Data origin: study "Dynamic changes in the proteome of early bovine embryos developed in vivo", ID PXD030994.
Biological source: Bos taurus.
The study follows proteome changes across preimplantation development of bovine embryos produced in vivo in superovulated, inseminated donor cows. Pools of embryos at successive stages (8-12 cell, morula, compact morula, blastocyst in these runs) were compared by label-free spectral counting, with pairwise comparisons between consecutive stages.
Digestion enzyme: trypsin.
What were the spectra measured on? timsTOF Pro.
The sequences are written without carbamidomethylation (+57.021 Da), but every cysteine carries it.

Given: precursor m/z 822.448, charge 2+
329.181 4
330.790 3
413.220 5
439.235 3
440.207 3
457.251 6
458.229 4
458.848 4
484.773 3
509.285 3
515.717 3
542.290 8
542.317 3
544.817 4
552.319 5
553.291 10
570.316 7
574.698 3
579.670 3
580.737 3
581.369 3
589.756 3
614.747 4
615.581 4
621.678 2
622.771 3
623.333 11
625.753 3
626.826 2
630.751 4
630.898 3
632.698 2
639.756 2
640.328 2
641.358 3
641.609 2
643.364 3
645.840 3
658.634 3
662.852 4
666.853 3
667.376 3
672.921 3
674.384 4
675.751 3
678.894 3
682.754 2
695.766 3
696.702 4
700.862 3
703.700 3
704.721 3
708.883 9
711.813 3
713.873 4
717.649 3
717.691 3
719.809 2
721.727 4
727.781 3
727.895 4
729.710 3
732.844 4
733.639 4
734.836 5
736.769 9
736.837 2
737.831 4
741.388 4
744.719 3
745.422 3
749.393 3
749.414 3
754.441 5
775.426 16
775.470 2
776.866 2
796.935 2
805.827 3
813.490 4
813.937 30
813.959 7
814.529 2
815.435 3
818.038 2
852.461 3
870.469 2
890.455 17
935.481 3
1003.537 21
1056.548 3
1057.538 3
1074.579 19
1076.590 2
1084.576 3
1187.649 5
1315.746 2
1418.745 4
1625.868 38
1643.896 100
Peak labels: 329.181: b3 | 440.207: b4-NH3 | 552.319: b5-H2O | 553.291: b5-NH3 | 570.316: b5 | 641.358: b6 | 674.384: y5 | 708.883: y12 2+ | 749.393: b13 2+ | 749.414: y13-H2O 2+ | 754.441: b7 | 775.426: y6 | 813.937: precursor-NH3 2+ | 890.455: y7 | 1003.537: y8 | 1056.548: y9-H2O | 1057.538: y9-NH3 | 1074.579: y9 | 1187.649: y10 | 1643.896: precursor
Peptide candidates:
* QVTQLAIDTEERLK (secure, 99%)
Bond coverage: 9 of 13 | Neutral mass: 1642.881 Da | Order taken from the database: Q1-V2, E10-L13